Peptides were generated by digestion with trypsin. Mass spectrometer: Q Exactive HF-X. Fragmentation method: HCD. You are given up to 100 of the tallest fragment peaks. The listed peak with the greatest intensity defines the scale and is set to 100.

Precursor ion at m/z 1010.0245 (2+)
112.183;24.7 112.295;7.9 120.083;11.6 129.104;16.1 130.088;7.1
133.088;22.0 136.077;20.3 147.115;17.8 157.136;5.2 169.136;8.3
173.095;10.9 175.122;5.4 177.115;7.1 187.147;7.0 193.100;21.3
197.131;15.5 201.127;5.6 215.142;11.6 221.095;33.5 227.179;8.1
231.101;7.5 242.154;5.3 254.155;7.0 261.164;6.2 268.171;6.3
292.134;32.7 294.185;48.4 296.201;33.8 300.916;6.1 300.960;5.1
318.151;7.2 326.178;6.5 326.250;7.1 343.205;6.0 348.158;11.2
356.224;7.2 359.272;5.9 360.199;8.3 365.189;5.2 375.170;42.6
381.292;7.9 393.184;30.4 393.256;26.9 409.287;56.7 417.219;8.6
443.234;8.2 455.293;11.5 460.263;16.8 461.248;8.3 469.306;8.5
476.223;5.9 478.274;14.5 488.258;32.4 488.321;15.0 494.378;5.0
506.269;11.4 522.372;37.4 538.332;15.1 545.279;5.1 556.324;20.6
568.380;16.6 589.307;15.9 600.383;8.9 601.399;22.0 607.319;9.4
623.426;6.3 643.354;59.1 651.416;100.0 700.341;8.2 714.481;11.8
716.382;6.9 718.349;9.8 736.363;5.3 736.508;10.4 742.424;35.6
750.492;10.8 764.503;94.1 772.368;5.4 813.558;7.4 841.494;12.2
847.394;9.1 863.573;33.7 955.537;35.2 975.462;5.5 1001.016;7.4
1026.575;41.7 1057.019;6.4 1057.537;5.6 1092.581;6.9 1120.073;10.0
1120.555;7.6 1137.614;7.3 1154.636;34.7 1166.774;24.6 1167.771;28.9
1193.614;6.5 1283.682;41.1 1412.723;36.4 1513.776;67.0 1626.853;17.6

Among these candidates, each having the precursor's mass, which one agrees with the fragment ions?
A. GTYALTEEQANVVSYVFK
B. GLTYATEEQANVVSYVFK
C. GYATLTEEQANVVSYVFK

Result: C, GYATLTEEQANVVSYVFK. Matching b and y ions: 18 for A, 16 for B and 20 for C.

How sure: 99%
Fragment annotation: 1513.776: y13, 643.354: y5, 294.185: y2, 375.170: b4-H2O, 1026.575: y9, 1283.682: y11, 1412.723: y12, 742.424: y6, 955.537: y8, 1154.636: y10, 221.095: b2, 292.134: b3, 488.258: b5-H2O, 393.184: b4, 393.256: y3, 193.100: a2, 556.324: y4, 136.077: Y immonium, 147.115: y1, 1626.853: y14, 129.104: y1-H2O, 589.307: b6-H2O, 197.131: int TL-H2O, 478.274: a5, 841.494: y7, 120.083: F immonium, 215.142: int TL, 506.269: b5, 173.095: int AT, 718.349: b7-H2O, 607.319: b6, 847.394: b8-H2O, 231.101: int TE, 1001.016: prec-H2O++, 1137.614: y10-NH3, 130.088: y1-NH3, 187.147: int TL-CO, 975.462: b9-H2O, 736.363: b7, 365.189: a4